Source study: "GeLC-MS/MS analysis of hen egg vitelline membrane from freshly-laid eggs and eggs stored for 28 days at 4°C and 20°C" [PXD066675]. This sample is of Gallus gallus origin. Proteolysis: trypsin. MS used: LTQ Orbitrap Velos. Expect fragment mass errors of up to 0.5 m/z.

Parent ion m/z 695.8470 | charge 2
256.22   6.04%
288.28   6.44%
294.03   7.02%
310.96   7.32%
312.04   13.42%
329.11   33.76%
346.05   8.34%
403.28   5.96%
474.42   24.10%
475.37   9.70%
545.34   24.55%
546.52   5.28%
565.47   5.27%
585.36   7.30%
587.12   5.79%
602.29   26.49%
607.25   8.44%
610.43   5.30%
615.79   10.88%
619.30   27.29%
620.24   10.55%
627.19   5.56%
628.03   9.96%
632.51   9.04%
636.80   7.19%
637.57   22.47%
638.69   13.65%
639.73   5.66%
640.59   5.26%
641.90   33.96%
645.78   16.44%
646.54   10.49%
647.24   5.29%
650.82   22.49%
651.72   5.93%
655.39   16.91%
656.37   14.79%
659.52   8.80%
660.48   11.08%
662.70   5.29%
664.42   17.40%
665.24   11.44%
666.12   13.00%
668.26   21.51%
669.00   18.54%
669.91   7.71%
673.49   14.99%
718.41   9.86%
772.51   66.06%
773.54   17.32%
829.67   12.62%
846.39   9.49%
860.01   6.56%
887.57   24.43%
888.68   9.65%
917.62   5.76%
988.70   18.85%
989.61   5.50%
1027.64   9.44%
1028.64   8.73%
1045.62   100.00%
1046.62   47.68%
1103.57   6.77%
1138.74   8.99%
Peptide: (cam)-C(cam)KGTDVQAWIR - tentative; else C(cam)K(cam)GTDVQAWIR - doubtful
Too few site-determining ions to place the modification firmly.
Observed mass: 1389.679 Da
Identified fragments (best match): 288.28 is y(2), 474.42 is y(3), 545.34 is y(4), 673.49 is y(5), 772.51 is y(6), 887.57 is y(7), 988.70 is y(8), 1045.62 is y(9), 403.28 is b(3), 619.30 is b(5), 718.41 is b(6), 846.39 is b(7), 917.62 is b(8), 1103.57 is b(9), 1027.64 is y(9)-H2O, 329.11 is b(2)-NH3, 602.29 is b(5)-NH3, 475.37 is y(3) M+1, 546.52 is y(4) M+1, 620.24 is b(5) M+1, 773.54 is y(6) M+1, 888.68 is y(7) M+1, 989.61 is y(8) M+1, 1046.62 is y(9) M+1